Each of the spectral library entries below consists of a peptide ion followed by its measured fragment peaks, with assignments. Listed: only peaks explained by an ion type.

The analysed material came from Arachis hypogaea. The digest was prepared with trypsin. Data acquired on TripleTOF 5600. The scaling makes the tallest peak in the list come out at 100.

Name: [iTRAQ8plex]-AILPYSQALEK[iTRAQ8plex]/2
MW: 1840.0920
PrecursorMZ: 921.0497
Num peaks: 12
305.209 17 intact tag
376.245 81 b1
451.324 11 y1
461.338 22 a2
489.329 100 b2
574.432 10 a3
580.368 12 y2
602.414 95 b3
693.430 13 y3
892.532 9 y5
1239.670 69 y8
1352.762 17 y9
Confidence: high, 99%

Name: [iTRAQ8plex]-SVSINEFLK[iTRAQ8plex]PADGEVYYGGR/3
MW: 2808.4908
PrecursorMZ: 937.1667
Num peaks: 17
136.075 18 Imm-Y
175.119 25 y1
284.124 23 internal-PAD
452.226 20 y4
463.315 20 a2
473.296 28 b2-H2O
491.313 24 b2
499.225 18 y9-H2O²⁺
578.344 24 b3
714.353 41 y6
808.421 19 y12²⁺
900.424 100 y8
934.515 34 b6
1081.583 52 b7
1166.495 18 y11-NH3
1183.546 51 y11
1194.678 18 b8
Confidence: high, 99%

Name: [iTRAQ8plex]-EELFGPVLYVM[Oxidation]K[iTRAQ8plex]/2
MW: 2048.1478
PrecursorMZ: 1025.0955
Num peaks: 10
136.076 100 Imm-Y
305.213 69 intact tag
434.253 59 b1
451.327 92 y1
676.382 49 b3
823.436 35 b4
1016.584 37 parent-NH3²⁺
1169.702 42 y7
1189.664 56 b8
1373.803 44 y9
Confidence: high, 99%

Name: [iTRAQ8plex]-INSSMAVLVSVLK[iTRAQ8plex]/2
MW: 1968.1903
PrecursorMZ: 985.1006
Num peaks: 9
305.212 26 intact tag
451.312 100 y1
619.377 17 b3
837.441 19 b5
849.578 16 y5
908.493 32 b6
1007.563 27 b7
1219.690 19 b9
1306.719 15 b10
Confidence: high, 99%

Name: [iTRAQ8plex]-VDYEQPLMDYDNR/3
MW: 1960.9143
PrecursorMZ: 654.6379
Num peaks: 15
136.075 79 Imm-Y
175.120 35 y1
289.167 58 y2
305.211 45 intact tag
404.278 45 b1
512.240 17 y8²⁺
519.304 100 b2
567.244 31 y4
682.268 23 y5
682.384 22 b3
811.424 31 b4
813.318 43 y6
926.401 19 y7
939.468 15 b5
1023.464 41 y8
Confidence: high, 99%

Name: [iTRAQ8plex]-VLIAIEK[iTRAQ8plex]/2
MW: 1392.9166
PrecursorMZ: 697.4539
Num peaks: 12
376.284 22 a1
404.274 100 b1
451.312 36 y1
489.369 15 a2
517.354 63 b2
580.347 13 y2
630.442 33 b3
693.431 12 y3
701.478 13 b4
764.477 25 y4
877.555 11 y5
990.639 11 y6
Confidence: high, 98%